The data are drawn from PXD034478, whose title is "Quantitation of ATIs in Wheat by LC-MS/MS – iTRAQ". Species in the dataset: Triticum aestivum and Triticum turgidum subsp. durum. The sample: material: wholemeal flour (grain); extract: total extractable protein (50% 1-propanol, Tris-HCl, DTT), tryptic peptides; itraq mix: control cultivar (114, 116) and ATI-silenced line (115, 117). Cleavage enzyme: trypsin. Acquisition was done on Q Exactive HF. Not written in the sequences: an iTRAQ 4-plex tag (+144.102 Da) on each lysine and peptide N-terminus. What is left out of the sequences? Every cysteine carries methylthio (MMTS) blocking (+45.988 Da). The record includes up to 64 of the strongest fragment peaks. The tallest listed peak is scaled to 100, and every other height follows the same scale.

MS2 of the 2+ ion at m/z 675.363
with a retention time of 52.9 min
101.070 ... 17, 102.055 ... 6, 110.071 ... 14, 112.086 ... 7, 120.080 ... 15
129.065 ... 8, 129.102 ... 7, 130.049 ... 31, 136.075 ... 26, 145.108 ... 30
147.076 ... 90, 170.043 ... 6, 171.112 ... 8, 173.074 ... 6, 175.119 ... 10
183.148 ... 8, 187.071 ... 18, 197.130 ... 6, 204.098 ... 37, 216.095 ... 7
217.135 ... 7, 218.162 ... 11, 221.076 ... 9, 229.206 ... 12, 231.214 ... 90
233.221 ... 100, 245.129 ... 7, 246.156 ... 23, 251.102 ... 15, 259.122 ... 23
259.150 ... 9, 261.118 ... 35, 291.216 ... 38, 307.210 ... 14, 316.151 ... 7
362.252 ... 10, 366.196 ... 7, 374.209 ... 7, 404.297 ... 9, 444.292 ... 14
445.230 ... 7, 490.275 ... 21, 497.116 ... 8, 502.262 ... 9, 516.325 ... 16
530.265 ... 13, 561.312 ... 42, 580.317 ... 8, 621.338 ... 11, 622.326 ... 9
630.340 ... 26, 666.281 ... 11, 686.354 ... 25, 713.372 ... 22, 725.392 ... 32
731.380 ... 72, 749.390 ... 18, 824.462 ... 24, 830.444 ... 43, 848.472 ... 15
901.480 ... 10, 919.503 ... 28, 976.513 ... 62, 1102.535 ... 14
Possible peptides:
  TPFASTVAGIGGQ	secure
Elemental formula: C57[13C]3H96N15[15N]O19; Calculated mass: 1348.7109 Da; Intensity explained: 51%; Residues the ladder does not order: P2-F3, S5-T6
Fragment matches: 101.070 (imm Q); 120.080 (imm F); 129.065 (y1-H2O); 130.049 (y1-NH3); 145.108 (tag ion); 147.076 (y1); 171.112 (internal-VA); 187.071 (y2-NH3); 204.098 (y2); 217.135 (internal-PF-CO); 218.162 (a1); 245.129 (internal-PF); 246.156 (b1); 261.118 (y3); 374.209 (y4); 490.275 (b3); 502.262 (y6); 561.312 (b4); 630.340 (b5-H2O); 731.380 (b6-H2O); 749.390 (b6); 830.444 (b7-H2O); 848.472 (b7); 901.480 (b8-H2O); 919.503 (b8); 976.513 (b9)